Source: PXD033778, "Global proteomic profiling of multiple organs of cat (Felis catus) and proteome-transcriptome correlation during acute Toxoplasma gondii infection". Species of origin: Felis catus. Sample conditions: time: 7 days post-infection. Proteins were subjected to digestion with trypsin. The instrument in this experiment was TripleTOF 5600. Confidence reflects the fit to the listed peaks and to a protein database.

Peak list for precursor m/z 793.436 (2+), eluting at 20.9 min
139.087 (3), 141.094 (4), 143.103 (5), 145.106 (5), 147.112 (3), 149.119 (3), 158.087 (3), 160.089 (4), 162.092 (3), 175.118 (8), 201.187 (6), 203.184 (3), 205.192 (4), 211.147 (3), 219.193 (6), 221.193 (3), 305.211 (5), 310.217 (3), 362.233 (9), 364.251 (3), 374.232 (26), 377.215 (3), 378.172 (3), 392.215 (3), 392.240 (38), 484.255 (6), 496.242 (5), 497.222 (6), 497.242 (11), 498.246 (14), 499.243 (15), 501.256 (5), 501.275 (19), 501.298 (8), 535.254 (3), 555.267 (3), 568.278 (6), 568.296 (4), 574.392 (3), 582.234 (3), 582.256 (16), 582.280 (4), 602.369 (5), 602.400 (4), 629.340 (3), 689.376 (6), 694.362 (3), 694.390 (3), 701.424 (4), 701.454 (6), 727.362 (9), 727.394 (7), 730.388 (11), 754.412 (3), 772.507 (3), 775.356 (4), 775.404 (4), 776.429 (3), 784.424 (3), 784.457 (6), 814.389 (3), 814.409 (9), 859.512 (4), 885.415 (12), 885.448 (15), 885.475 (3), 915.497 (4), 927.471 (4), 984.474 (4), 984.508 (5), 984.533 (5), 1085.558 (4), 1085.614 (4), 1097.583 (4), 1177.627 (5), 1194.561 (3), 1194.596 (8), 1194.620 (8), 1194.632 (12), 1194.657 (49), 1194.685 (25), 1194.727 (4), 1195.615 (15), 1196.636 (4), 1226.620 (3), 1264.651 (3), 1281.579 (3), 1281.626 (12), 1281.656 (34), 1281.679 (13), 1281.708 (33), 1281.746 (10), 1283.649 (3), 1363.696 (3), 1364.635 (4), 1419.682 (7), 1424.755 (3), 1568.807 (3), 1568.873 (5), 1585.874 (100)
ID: (itraq8)-SPLVASPEPASAR, 99%
Modifications: an iTRAQ 8-plex tag on the N-terminus; Monoisotopic mass: 1584.8778 Da; Explained intensity: 35%; Cleavages seen: 8 of 12; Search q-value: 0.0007; Source protein: Class II aldolase/adducin N-terminal domain-containing protein (ADD1, A0ABI7ZVS1); Neutral mass: 1584.857 Da; Order not fixed by the main ion series: P7-E8, P9-A12
Fragment matches: 175.12 is y1; 501.28 is y5; 727.36 is y7; 814.41 is y8; 885.45 is y9; 984.51 is y10; 1097.58 is y11; 1194.66 is y12; 392.24 is b1; 701.45 is b4; 859.51 is b6; 1085.61 is b8; 484.26 is y5-NH3; 1177.63 is y12-NH3; 364.25 is a1; 574.39 is a3; 1585.87 is prec; 305.21 is intact tag